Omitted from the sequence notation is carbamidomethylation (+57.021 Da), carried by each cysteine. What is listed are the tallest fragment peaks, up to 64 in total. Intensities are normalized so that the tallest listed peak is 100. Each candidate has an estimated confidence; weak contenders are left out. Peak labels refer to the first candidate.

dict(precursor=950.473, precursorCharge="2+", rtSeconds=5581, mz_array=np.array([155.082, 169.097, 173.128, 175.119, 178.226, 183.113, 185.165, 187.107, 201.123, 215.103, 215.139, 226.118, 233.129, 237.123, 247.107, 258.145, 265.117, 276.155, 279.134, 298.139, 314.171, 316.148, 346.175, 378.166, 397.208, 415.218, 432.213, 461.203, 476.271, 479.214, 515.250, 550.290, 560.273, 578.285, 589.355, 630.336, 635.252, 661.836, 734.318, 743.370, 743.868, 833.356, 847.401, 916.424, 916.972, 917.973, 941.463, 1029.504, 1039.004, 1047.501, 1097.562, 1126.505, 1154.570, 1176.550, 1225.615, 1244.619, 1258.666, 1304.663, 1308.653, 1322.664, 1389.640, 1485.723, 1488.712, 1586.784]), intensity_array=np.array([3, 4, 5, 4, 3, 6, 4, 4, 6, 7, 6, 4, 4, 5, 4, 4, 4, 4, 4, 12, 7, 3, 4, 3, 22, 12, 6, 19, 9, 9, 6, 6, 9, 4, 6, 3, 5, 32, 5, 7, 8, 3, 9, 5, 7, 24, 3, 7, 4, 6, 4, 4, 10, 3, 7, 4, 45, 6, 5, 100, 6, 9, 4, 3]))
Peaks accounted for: 276.155 (y2), 476.271 (y4), 589.355 (y5), 1097.562 (y9), 1154.570 (y10), 1225.615 (y11), 1322.664 (y12), 661.836 (y12 2+), 1485.723 (y13), 743.370 (y13 2+), 1586.784 (y14), 215.103 (b2), 314.171 (b3), 415.218 (b4), 578.285 (b5), 258.145 (y2-H2O), 1258.666 (y12-CH4SO), 1304.663 (y12-H2O), 397.208 (b4-H2O), 560.273 (b5-H2O), 187.107 (a2), 550.290 (a5), 941.463 (precursor-H2O 2+), 169.097 (internal PA), 173.128 (internal VT-CO), 183.113 (internal VT-H2O), 201.123 (internal VT), 226.118 (internal PAG), 237.123 (internal TY-CO), 247.107 (internal TY-H2O), 265.117 (internal TY), 298.139 (internal DVT-H2O), 316.148 (internal DVT), 479.214 (internal DVTY), 635.252 (internal PAGFM[Oxidation]D), 743.868 (y13 2+ iso1)
Top hit: VDVTYPAGFM[Oxidation]DVISIEK
Reliability: 0.99
Alternatives: none
Elemental formula: C86H134N18O28S
Calculated mass: 1898.9336 Da
Share of listed intensity explained: 71%
Cleavages seen: 10 of 16

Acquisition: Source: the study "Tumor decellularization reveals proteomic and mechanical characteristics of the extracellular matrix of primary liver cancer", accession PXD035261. Origin (species): Homo sapiens. Digestion of the proteins employed trypsin. The instrument in this experiment was Orbitrap Fusion Lumos; ions were fragmented by HCD.